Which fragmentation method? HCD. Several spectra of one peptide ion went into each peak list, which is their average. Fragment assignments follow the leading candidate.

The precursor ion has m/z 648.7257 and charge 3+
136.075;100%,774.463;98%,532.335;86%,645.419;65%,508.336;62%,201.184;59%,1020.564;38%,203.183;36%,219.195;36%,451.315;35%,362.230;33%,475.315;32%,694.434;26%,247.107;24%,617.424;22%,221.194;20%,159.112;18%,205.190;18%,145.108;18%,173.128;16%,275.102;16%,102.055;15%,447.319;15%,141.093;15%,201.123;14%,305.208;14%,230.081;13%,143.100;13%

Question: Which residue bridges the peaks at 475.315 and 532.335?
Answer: Here the gap is 57.020, a match for glycine (G) with its residue mass of 57.021.

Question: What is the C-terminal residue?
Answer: That is lysine (K).

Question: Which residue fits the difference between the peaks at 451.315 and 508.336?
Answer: Gap: 57.021 | Match: glycine (G) | Residue mass: 57.021

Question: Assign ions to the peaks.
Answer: 102.055 immonium E, 136.075 immonium Y, 173.128 int. TV-CO, 201.123 int. TV, 305.208 cleaved tag, 362.230 b1, 447.319 a2, 451.315 y1, 475.315 b2, 508.336 y2, 532.335 b3, 617.424 a4, 645.419 b4, 694.434 y4, 774.463 b5, 1020.564 b7-H2O

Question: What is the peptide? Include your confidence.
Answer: (itraq8)-GLGLEYTVISVGK(itraq8) (confidence 0.99)

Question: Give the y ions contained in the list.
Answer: y1, y2 and y4.